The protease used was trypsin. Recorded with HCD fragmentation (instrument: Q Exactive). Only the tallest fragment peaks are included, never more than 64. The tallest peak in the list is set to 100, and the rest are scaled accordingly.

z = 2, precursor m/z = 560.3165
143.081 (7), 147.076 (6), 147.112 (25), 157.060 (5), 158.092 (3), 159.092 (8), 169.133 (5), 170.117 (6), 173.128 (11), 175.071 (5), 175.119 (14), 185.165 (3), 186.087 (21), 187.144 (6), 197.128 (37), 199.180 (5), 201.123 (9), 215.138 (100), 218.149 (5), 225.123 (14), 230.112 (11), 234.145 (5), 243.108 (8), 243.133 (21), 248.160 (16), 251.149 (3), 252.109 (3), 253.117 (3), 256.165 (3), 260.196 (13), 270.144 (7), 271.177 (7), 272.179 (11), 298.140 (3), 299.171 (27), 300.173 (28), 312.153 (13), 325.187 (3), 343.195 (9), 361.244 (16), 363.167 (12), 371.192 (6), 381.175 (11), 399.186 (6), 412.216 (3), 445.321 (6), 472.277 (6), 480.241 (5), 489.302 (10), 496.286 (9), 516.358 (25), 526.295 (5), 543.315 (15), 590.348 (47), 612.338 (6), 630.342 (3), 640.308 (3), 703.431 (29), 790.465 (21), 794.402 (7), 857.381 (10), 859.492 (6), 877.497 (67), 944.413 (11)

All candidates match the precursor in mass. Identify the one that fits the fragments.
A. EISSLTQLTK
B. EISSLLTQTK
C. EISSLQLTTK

A, i.e. EISSLTQLTK. The b and y ion matches total 9 for A, 7 for B and 7 for C.

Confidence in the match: almost certain
Matched peaks:
- 147.076: internal SS-CO
- 147.112: y1
- 157.060: internal SS-H2O
- 173.128: internal IS-CO
- 175.071: internal SS
- 201.123: internal IS
- 215.138: a2
- 225.123: b2-H2O
- 230.112: internal TQ
- 243.133: b2
- 248.160: y2
- 312.153: b3-H2O
- 325.187: internal LTQ-H2O
- 343.195: internal LTQ
- 361.244: y3
- 399.186: b4-H2O
- 472.277: y4-NH3
- 489.302: y4
- 590.348: y5
- 703.431: y6
- 790.465: y7
- 859.492: y8-H2O
- 877.497: y8